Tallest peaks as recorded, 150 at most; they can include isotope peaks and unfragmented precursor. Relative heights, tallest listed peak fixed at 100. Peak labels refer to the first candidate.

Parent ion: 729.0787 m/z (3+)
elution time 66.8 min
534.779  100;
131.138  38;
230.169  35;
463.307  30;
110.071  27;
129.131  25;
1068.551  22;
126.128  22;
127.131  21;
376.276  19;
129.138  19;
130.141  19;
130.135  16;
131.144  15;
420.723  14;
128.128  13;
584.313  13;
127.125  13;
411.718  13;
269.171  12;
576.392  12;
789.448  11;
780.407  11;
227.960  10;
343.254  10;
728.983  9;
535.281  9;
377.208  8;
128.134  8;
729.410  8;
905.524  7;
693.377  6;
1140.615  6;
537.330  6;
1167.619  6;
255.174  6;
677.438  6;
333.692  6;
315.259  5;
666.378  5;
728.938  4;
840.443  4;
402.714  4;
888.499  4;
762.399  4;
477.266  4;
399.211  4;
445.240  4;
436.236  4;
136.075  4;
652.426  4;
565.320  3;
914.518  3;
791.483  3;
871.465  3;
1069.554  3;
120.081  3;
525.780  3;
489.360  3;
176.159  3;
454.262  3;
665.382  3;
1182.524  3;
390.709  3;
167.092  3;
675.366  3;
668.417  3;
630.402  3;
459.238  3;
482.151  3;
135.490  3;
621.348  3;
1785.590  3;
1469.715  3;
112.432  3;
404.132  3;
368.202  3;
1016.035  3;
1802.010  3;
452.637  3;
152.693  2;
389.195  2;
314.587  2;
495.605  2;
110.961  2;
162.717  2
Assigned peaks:
| m/z | ion |
|---|---|
| 376.276 | y1 +K[TMT6plex] |
| 463.307 | y2 +S |
| 576.392 | y3 +L |
| 677.438 | y4 +T |
| 791.483 | y5 +N |
| 905.524 | y6 +N |
| 343.254 | b1 +[TMT6plex]-I |
| 537.330 | b2 +H[Carbamidomethyl] |
| 269.171 | b2^2 |
| 666.378 | b3 +E |
| 333.692 | b3^2 |
| 377.208 | b4^2 +S |
| 840.443 | b5 +S |
| 420.723 | b5^2 |
| 477.266 | b6^2 +I |
| 1068.551 | b7 +D |
| 534.779 | b7^2 |
| 1167.619 | b8 +V |
| 584.313 | b8^2 |
| 888.499 | y6-17 |
| 368.202 | b4-18^2 |
| 411.718 | b5-18^2 |
| 315.259 | a1 |
| 110.071 | immonium H |
| 230.169 | tag ion |
| 126.128 | reporter ion |
| 127.125 | reporter ion |
| 127.131 | reporter ion |
| 128.128 | reporter ion |
| 128.134 | reporter ion |
| 129.131 | reporter ion |
| 129.138 | reporter ion |
| 130.135 | reporter ion |
| 130.141 | reporter ion |
| 131.138 | reporter ion |
| 131.144 | reporter ion |
| 535.281 | b7^2 iso1 |
| 1069.554 | b7 iso1 |
Call: [TMT6plex]-IH[Carbamidomethyl]ESSIDVLNNTLSK[TMT6plex]
Match probability: 0.90
Molecular formula: C89[13C]8H163N23[15N]2O31
Share of listed intensity explained: 76%
Backbone bonds with an ion: 14 of 14
Protein match: Kinesin-like protein (pav, Q8SXT9)
Protein's organism: Drosophila melanogaster
Observed mass: 2184.214 Da
Residues whose order the peaks leave open: none

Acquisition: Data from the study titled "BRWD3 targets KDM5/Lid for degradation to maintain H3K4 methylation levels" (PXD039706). Species of origin: Drosophila melanogaster. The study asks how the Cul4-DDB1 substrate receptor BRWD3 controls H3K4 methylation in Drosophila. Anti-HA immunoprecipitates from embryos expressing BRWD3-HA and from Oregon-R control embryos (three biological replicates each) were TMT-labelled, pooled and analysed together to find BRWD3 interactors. Sample conditions: material: embryos; time: 18-24 h after egg laying; extract: anti-HA immunoprecipitation; mixed conditions: BRWD3-HA IP and Oregon-R control IP, 3 replicates each. Proteolytic enzyme: trypsin. Mass spectrometer: Orbitrap Fusion. Fragmentation method: HCD.